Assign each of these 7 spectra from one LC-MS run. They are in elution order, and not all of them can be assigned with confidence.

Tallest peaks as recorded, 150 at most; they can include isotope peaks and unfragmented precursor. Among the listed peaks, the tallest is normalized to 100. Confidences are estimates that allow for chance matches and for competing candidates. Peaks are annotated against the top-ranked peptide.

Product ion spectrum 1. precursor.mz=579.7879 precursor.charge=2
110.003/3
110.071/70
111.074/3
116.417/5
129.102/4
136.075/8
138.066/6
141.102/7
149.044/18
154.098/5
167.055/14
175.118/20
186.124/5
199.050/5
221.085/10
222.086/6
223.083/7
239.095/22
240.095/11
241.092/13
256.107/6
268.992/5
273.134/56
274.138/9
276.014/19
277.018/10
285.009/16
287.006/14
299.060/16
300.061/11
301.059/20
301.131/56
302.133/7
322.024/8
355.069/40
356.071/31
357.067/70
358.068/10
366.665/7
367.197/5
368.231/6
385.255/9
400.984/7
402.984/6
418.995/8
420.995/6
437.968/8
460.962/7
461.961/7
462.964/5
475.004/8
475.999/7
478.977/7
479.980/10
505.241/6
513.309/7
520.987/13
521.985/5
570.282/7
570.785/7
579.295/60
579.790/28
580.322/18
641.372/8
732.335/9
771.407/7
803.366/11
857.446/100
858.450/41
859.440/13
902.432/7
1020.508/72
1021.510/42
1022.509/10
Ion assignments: 110.071 immonium H, 111.074 immonium H iso1, 136.075 immonium Y, 175.118 y1, 273.134 a2, 274.138 a2 iso1, 301.131 b2, 302.133 b2 iso1, 368.231 y3-NH3, 385.255 y3, 513.309 y4, 570.282 p-H2O²⁺, 570.785 p-H2O²⁺ iso1, 641.372 y5, 857.446 y7, 858.450 y7 iso1, 1020.508 y8, 1021.510 y8 iso1, 1022.509 y8 iso2
Interpretation: HYSEQQPLR picked at isotope +1 [0.99]
Formula: C50H76N16O16 | Intensity explained: 44%

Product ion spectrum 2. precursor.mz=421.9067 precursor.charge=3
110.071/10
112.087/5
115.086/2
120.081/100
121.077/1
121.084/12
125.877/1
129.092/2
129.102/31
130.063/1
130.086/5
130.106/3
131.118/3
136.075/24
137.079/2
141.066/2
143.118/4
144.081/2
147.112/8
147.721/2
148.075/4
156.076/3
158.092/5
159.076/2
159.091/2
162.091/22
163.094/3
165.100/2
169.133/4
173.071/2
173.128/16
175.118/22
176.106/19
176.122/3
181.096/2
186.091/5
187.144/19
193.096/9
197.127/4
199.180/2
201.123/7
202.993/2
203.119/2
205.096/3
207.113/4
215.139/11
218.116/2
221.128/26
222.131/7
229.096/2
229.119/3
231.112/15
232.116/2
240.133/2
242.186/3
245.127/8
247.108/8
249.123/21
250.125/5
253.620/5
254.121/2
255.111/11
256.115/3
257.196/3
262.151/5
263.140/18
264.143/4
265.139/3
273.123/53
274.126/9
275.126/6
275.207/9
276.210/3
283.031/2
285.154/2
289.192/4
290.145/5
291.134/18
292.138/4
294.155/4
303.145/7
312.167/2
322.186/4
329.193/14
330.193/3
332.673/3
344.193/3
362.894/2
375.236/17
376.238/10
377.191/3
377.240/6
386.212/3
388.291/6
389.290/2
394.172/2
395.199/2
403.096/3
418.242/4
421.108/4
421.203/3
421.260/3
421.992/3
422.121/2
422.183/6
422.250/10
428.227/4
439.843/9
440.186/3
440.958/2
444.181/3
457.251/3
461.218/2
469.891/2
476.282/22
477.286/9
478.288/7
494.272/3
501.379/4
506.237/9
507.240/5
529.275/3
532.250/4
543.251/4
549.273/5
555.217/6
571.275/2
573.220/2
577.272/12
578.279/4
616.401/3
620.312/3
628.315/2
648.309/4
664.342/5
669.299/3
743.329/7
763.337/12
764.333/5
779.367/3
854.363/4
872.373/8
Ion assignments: 112.087 immonium R-NH3, 129.102 y1-H2O, 130.086 y1-NH3, 130.106 y1-H2O iso1, 136.075 immonium Y, 137.079 immonium Y iso1, 147.112 y1, 193.096 a1, 253.620 b3²⁺, 254.121 b3²⁺ iso1, 257.196 y2-H2O, 275.207 y2, 276.210 y2 iso1, 377.191 b2, 388.291 y3, 501.379 y4, 506.237 b3, 507.240 b3 iso1, 549.273 a4, 577.272 b4, 578.279 b4 iso1, 616.401 y5, 620.312 a5, 648.309 b5, 763.337 b6
Interpretation: [+57.0215]-YREAADLIKK [0.30]; YRE[+57.0215]AADLIKK [0.05]
The site of the modification is ambiguous.

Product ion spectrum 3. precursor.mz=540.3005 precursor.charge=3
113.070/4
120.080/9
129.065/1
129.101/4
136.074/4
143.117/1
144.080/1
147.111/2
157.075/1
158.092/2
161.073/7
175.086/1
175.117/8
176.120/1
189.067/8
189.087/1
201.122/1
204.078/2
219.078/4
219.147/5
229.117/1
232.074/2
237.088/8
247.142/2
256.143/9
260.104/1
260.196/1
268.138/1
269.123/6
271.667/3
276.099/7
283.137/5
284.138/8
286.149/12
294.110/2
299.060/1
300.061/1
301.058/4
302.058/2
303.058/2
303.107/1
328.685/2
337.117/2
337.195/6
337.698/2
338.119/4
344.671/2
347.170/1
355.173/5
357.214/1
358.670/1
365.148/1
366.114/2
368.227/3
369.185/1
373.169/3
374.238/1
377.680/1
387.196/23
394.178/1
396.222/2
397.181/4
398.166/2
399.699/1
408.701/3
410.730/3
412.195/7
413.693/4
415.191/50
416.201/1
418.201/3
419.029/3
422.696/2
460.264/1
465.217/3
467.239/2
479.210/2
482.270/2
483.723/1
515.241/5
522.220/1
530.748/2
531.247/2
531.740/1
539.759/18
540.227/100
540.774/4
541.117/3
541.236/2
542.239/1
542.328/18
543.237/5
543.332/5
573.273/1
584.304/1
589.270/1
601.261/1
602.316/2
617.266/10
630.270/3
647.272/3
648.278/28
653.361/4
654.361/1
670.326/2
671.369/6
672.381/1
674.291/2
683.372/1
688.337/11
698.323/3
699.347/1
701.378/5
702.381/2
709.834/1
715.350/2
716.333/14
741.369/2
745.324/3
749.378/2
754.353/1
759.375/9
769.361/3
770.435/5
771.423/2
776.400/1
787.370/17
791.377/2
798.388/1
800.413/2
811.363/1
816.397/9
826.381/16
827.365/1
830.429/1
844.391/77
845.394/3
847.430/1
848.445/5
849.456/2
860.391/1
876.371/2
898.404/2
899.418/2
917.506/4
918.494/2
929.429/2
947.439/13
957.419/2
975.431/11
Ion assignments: 120.080 immonium F, 129.101 b2²⁺, 147.111 y1, 260.196 y2, 271.667 y5²⁺, 357.214 y3-NH3, 368.227 b3-H2O, 374.238 y3, 542.328 y5, 543.332 y5 iso1, 584.304 b5-H2O, 602.316 b5, 653.361 y6-H2O, 654.361 y6-H2O iso1, 671.369 y6, 683.372 b6-H2O, 701.378 b6, 702.381 b6 iso1, 770.435 y7, 830.429 b7-H2O, 848.445 b7, 849.456 b7 iso1, 917.506 y8
Interpretation: KKEDTVFVEPANIK picked at isotope +1 [0.90]
Formula: C73H120N18O23 | Intensity explained: 11%

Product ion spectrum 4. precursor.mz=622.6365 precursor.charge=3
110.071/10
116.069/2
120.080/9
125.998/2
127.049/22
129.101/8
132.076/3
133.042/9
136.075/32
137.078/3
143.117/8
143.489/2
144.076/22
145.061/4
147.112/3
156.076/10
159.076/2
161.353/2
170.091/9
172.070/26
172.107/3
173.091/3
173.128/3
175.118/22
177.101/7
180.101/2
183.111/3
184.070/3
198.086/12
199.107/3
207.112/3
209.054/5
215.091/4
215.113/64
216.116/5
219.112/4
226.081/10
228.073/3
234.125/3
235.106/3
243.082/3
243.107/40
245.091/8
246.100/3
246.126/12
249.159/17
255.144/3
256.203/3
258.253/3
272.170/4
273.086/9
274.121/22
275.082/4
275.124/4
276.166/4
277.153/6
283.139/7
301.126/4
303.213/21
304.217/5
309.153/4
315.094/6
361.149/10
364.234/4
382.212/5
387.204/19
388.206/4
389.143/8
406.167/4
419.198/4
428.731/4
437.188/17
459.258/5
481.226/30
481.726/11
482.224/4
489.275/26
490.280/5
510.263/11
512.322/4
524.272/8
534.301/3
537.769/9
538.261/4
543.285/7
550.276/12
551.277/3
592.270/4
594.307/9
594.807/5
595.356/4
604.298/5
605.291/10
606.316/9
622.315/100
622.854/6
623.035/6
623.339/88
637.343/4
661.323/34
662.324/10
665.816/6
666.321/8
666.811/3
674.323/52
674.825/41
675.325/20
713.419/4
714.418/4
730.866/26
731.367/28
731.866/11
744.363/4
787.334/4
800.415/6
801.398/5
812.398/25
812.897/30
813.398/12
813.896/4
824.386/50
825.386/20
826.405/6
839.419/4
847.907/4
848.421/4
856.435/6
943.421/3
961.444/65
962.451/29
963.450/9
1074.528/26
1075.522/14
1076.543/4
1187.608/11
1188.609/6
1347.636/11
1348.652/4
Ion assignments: 110.071 immonium H, 133.042 immonium C(cam), 136.075 immonium Y, 137.078 immonium Y iso1, 144.076 a1, 172.070 b1, 175.118 y1, 207.112 internal AY-CO, 215.113 a2, 216.116 a2 iso1, 226.081 b2-NH3, 235.106 internal AY, 243.107 b2, 246.126 internal IC[+57.0215]-CO, 249.159 internal YI-CO, 274.121 internal IC[+57.0215], 275.124 internal IC[+57.0215] iso1, 277.153 internal YI, 301.126 internal HY, 303.213 y2, 304.217 y2 iso1, 364.234 internal LIH, 387.204 internal IC[+57.0215]L, 388.206 internal IC[+57.0215]L iso1, 389.143 b3-NH3, 406.167 b3, 481.226 y8²⁺, 481.726 y8²⁺ iso1, 482.224 y8²⁺ iso2, 489.275 y4, 490.280 y4 iso1, 537.769 y9²⁺, 594.307 y10²⁺, 594.807 y10²⁺ iso1, 604.298 y5, 661.323 y6, 662.324 y6 iso1, 665.816 y11-NH3²⁺, 666.321 y11-NH3²⁺ iso1, 674.323 y11²⁺, 674.825 y11²⁺ iso1, 675.325 y11²⁺ iso2, 730.866 y12²⁺, 731.367 y12²⁺ iso1, 731.866 y12²⁺ iso2, 812.398 y13²⁺, 812.897 y13²⁺ iso1, 813.398 y13²⁺ iso2, 813.896 y13²⁺ iso3, 824.386 y7, 825.386 y7 iso1, 847.907 y14²⁺, 961.444 y8, 962.451 y8 iso1, 963.450 y8 iso2, 1074.528 y9, 1075.522 y9 iso1, 1187.608 y10, 1188.609 y10 iso1, 1347.636 y11
Interpretation: [+57.0215]-NAYIC[+57.0215]LIHYGDGEKR [0.80]

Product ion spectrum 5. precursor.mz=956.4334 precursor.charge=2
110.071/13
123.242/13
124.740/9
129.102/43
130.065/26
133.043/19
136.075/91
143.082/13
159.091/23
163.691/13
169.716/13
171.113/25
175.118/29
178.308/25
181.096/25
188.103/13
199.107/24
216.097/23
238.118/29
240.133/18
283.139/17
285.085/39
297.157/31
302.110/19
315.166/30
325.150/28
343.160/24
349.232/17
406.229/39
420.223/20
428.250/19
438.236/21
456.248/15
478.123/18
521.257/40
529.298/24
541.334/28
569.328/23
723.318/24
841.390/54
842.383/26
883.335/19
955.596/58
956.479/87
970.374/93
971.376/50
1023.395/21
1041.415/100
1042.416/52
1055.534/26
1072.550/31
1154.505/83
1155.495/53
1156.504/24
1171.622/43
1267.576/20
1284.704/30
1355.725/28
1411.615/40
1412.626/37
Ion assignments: 129.102 y1-H2O, 133.043 immonium C(cam), 159.091 immonium W, 302.110 b2, 343.160 internal PTGS, 406.229 y4, 478.123 internal C[+57.0215]SDD, 521.257 y5, 569.328 internal PTGSLL, 723.318 y7, 883.335 y8, 970.374 y9, 971.376 y9 iso1, 1023.395 y10-H2O, 1041.415 y10, 1042.416 y10 iso1, 1154.505 y11, 1267.576 y12, 1411.615 y14, 1412.626 y14 iso1
Interpretation: WDPTGSLLASC[+57.0215]SDDSTAK picked at isotope +1 [0.90]
Formula: C79H123N21O32S | Intensity explained: 41%

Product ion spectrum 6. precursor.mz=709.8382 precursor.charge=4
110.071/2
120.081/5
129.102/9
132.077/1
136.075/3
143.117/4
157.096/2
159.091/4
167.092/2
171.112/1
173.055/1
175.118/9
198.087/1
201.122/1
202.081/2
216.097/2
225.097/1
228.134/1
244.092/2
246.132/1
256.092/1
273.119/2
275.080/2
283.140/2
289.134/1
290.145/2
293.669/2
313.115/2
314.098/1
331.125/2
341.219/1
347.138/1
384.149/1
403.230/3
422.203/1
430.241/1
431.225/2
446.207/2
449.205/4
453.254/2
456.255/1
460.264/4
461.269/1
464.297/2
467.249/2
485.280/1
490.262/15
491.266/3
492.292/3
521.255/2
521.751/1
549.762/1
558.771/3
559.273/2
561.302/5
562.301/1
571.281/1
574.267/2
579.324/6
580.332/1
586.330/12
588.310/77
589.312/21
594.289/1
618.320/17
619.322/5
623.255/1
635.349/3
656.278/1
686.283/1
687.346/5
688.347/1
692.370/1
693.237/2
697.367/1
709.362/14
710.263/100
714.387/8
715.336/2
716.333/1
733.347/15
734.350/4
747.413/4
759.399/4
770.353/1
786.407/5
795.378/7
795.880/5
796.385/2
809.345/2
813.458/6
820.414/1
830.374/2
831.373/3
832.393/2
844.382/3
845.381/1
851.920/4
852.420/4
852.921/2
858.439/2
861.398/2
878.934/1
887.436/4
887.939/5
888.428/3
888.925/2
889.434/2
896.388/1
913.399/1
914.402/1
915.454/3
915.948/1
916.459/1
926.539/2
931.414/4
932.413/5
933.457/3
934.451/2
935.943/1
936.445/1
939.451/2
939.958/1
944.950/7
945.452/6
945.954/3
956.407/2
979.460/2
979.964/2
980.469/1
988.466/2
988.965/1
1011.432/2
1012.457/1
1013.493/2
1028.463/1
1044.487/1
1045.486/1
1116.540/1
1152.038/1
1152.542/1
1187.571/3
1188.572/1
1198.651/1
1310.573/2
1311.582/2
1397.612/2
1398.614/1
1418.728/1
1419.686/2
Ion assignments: 110.071 immonium H, 120.081 immonium F, 143.117 a2, 159.091 immonium W, 171.112 b2, 175.118 y1, 198.087 internal GAS-H2O, 216.097 internal GAS, 244.092 internal DGA, 273.119 y2-NH3, 290.145 y2, 313.115 internal DSQ-H2O, 331.125 internal DSQ, 403.230 y3, 422.203 y8-H2O²⁺, 464.297 a5, 467.249 b9²⁺, 490.262 y4, 491.266 y4 iso1, 492.292 b5, 561.302 y5, 562.301 y5 iso1, 579.324 b6, 580.332 b6 iso1, 618.320 y6, 619.322 y6 iso1, 715.336 y7-H2O, 716.333 y7-H2O iso1, 733.347 y7, 734.350 y7 iso1, 747.413 b8, 795.378 b14²⁺, 795.880 b14²⁺ iso1, 796.385 b14²⁺ iso2, 844.382 y8-NH3, 845.381 y8-NH3 iso1, 851.920 b15²⁺, 852.420 b15²⁺ iso1, 852.921 b15²⁺ iso2, 861.398 y8, 887.436 b16²⁺, 887.939 b16²⁺ iso1, 931.414 y9-NH3, 932.413 y9-NH3 iso1, 935.943 b17-H2O²⁺, 936.445 b17-H2O²⁺ iso1, 944.950 b17²⁺, 945.452 b17²⁺ iso1, 945.954 b17²⁺ iso2, 979.460 b18-H2O²⁺, 979.964 b18-H2O²⁺ iso1, 980.469 b18-H2O²⁺ iso2, 988.466 b18²⁺, 988.965 b18²⁺ iso1
Interpretation: IGIAHSPAWFEAH[+57.0215]DLADSQDGASIDR [0.60]; IGIAHSPAWFE[+57.0215]AHDLADSQDGASIDR [0.10]; IGIAHSPAWFEAHD[+57.0215]LADSQDGASIDR [0.05]
The site of the modification is ambiguous.

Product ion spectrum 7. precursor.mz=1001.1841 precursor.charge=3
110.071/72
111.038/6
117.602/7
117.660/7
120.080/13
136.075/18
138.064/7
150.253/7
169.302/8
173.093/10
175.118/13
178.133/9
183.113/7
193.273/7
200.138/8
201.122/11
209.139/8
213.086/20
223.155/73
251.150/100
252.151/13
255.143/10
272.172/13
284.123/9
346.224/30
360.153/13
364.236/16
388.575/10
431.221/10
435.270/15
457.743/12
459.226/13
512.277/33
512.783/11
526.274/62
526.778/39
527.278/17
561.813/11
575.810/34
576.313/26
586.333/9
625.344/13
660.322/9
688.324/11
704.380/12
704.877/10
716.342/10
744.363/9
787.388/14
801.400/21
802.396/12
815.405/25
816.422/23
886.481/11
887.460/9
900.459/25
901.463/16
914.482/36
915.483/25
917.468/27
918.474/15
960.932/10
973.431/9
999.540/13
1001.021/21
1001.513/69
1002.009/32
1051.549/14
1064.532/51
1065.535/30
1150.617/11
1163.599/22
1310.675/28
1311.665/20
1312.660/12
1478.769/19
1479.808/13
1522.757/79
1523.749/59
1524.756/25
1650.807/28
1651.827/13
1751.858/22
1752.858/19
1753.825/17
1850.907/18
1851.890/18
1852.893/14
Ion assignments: 110.071 immonium H, 120.080 immonium F, 175.118 y1, 183.113 internal VT-H2O, 201.122 internal VT, 213.086 internal PD, 223.155 a2, 251.150 b2, 252.151 b2 iso1, 255.143 y2-NH3, 272.172 y2, 284.123 internal APD, 346.224 b3-H2O, 360.153 internal PDF, 364.236 b3, 435.270 b4, 457.743 b9²⁺, 459.226 internal PDFV, 526.274 b10²⁺, 526.778 b10²⁺ iso1, 527.278 b10²⁺ iso2, 575.810 b11²⁺, 576.313 b11²⁺ iso1, 625.344 b12²⁺, 704.380 b14²⁺, 704.877 b14²⁺ iso1, 815.405 b8, 816.422 y7, 914.482 b9, 915.483 b9 iso1, 917.468 y8, 918.474 y8 iso1, 1051.549 b10, 1064.532 y9, 1065.535 y9 iso1, 1150.617 b11, 1163.599 y10, 1310.675 y11, 1478.769 b15, 1522.757 y13, 1523.749 y13 iso1, 1524.756 y13 iso2, 1650.807 y15, 1751.858 y16, 1752.858 y16 iso1, 1850.907 y17
Interpretation: HLIAAGHDVHVVTGAPDFVFTSEIQSPR picked at isotope +1 [0.99]
Formula: C135H206N38O40 | Intensity explained: 68%

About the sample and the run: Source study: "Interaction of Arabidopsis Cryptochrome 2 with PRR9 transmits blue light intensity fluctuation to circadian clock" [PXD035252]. Taxon: Arabidopsis thaliana. Conditions of this sample: genotype: PRR9:PRR9-GFP transgenic; material: seedlings; treatment: blue light 40 µmol m-2 s-1; time: 5 h blue light from ZT0 (ZT5); medium: MS medium with 3% sucrose; extract: GFP-Trap immunoprecipitation of PRR9-GFP, on-bead trypsin digest. Digestion was done with trypsin. Instrument: Orbitrap Fusion Lumos, HCD.